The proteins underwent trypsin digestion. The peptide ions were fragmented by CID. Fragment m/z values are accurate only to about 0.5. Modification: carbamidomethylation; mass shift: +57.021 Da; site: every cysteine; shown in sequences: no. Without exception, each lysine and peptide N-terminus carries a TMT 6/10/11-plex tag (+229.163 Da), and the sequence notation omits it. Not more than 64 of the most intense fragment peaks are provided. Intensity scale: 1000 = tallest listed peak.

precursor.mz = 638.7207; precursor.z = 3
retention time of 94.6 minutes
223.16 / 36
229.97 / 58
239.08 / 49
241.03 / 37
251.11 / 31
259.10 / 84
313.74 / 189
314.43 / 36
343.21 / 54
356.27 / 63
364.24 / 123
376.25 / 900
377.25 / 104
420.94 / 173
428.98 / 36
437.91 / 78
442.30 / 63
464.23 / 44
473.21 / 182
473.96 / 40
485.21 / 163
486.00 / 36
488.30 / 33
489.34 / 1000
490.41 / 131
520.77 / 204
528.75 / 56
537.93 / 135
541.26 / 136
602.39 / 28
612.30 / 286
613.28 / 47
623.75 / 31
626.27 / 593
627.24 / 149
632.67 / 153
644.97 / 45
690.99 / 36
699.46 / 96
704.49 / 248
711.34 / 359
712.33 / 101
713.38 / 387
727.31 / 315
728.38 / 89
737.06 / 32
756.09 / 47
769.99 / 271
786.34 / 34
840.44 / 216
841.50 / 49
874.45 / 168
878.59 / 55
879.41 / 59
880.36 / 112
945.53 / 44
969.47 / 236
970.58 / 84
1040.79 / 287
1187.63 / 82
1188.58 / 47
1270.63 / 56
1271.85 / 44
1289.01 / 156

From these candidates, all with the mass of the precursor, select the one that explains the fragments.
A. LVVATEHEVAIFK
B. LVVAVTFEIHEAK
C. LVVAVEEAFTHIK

C

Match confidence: 99%
Labelled peaks: y3++ (313.74), b1+ (343.21), y4++ (364.24), y1+ (376.25), y1+ isotope (377.25), b6++ (420.94), y5++ (437.91), b2+ (442.30), y6-H2O++ (464.23), y6++ (473.21), b7++ (485.21), y2+ (489.34), y2+ isotope (490.41), b8++ (520.77), y7-H2O++ (528.75), y7++ (537.93), b3+ (541.26), y8++ (602.39), b4+ (612.30), b4+ isotope (613.28), y3+ (626.27), y3+ isotope (627.24), p-H2O+++ (632.67), b10++ (644.97), b11-H2O++ (704.49), b5+ (711.34), b5+ isotope (712.33), b11++ (713.38), y4+ (727.31), y4+ isotope (728.38), y11++ (737.06), b12++ (769.99), y12++ (786.34), b6+ (840.44), b6+ isotope (841.50), y5+ (874.45), y6+ (945.53), b7+ (969.47), b7+ isotope (970.58), b9+ (1187.63), b9+ isotope (1188.58), b10-H2O+ (1270.63)